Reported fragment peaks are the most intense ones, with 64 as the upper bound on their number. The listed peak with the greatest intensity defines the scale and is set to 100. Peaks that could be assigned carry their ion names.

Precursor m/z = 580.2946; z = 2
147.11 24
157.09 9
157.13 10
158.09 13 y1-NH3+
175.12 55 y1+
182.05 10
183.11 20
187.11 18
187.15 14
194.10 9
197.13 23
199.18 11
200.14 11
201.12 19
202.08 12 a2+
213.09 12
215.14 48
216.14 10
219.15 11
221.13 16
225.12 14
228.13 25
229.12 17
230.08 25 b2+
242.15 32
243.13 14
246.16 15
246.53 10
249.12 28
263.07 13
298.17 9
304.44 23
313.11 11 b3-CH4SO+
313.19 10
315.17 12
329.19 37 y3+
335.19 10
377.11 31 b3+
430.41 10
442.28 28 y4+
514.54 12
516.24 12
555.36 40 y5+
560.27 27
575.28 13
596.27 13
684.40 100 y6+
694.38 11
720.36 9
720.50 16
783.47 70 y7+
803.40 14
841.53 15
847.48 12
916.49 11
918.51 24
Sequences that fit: {"NDM[Oxidation]VELLGPR": "99%"}
Formula: C48H82N14O17S
Monoisotopic mass: 1158.5703 Da
Error: +3.7 ppm
Explained intensity: 37%
Protein match: Mitochondrial inner membrane m-AAA protease component AFG3L2 (AFG3L2, Q9Y4W6)
Position in protein: 739-748
Measured neutral mass: 1158.575 Da

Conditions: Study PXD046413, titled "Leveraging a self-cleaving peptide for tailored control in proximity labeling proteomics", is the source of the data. Taxon: Homo sapiens. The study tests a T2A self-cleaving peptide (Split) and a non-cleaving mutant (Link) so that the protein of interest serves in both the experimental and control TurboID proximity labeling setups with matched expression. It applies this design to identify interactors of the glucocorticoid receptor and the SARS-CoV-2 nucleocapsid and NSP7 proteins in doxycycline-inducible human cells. Sample details: material: cells; extract: streptavidin pull-down of biotinylated proteins. The proteins underwent trypsin digestion. Spectra were acquired on Q Exactive HF. Multiply charged fragments may be listed at their singly charged m/z, since the data were charge-deconvoluted.